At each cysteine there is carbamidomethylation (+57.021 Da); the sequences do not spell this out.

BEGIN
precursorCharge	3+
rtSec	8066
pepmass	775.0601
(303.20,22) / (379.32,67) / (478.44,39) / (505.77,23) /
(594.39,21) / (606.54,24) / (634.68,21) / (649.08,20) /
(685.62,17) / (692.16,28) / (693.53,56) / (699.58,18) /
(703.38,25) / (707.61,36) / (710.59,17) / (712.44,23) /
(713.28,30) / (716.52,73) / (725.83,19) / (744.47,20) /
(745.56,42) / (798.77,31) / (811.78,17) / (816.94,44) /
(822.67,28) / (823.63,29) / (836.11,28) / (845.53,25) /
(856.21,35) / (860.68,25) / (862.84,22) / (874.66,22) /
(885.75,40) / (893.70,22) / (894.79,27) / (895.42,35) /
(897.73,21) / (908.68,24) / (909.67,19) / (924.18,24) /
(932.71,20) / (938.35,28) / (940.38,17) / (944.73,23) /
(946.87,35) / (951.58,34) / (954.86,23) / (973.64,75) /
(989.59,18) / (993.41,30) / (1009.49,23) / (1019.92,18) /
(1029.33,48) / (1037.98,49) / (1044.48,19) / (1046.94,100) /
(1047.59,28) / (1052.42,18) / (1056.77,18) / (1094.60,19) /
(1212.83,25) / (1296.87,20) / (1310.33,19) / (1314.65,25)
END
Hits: {"LSFTSVGSLTTGYTQSSQVFGR": "99%"}
Modifications: none
Chemical formula: C102H159N27O35
Backbone bonds with an ion: 11 of 21
From protein: Neurofilament light polypeptide (NEFL, P02548)
Protein positions: 401-422
Species: Bos taurus
Ion assignments:
| m/z | ion |
|---|---|
| 379.32 | y3+ |
| 478.44 | y4+ |
| 606.54 | y5+ or y11-H2O++ |
| 649.08 | b13-H2O++ |
| 693.53 | y6+ |
| 699.58 | b14-H2O++ |
| 716.52 | y13++ |
| 894.79 | y17++ |
| 908.68 | y8+ |
| 938.35 | y18++ |
| 993.41 | b10+ |
| 1009.49 | y9+ |
| 1046.94 | b20++ |
| 1094.60 | b11+ |
| 1314.65 | b13+ |

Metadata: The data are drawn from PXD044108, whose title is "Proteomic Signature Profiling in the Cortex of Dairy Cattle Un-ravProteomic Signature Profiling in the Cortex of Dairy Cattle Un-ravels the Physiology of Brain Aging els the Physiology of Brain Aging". Sample origin: Bos taurus. The sample was digested using trypsin. The peptide ions were fragmented by CID; the mass spectrometer was LTQ Orbitrap. Fragment masses are of low resolution, good to about 0.5 m/z.